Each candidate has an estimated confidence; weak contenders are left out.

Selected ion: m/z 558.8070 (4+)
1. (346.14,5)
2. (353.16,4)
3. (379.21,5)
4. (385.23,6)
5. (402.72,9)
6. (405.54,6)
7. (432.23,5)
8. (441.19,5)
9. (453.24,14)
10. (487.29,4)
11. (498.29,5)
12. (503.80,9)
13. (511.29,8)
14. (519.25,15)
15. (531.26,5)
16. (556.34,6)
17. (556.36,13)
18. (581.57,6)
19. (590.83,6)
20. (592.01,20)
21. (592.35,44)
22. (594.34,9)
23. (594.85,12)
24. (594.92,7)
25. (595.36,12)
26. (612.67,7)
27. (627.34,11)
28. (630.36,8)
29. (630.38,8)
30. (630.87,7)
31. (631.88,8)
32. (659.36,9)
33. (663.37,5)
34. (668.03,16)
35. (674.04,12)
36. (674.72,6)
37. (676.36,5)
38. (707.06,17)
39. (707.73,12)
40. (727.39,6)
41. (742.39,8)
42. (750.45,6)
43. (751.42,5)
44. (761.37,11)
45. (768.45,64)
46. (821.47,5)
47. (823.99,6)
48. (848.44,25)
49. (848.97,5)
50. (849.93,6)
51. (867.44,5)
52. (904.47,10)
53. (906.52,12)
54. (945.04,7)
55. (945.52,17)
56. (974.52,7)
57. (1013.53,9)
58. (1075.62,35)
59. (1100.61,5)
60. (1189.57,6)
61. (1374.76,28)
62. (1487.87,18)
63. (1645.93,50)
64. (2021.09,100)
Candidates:
1. LVMDKGTLDAIGLHPDGPVKR: firm
Molecular formula: C98H166N28O29S; Calculated mass: 2231.2096 Da; Precursor mass error: -4.8 ppm; Explained intensity: 39%; Bonds covered: 12 of 20; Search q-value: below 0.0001; Order not fixed by the main ion series: G6-T7, G12-H14, P15-D16, G17-R21
Assigned peaks: y5 556.36, y17+++ 592.01, y11++ 594.85, y11++ isotope 595.36, y18+++ 630.36, y12++ 630.38, y19+++ 674.04, y20+++ 707.06, b7-H2O 727.39, y7-H2O 750.45, y7-NH3 751.42, y7 768.45, y18++ 945.04, y10 1075.62, y13 1374.76, y14 1487.87, y16 1645.93

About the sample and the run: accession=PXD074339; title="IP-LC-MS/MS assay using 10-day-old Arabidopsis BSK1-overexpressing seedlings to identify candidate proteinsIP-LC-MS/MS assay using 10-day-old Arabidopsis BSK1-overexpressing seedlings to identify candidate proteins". The biological source of the sample is Arabidopsis thaliana. Recorded for this sample: material: seedlings; time: 10 days; extract: anti-GFP immunoprecipitation. Proteins were subjected to digestion with trypsin. Data were collected with CID fragmentation on timsTOF Pro.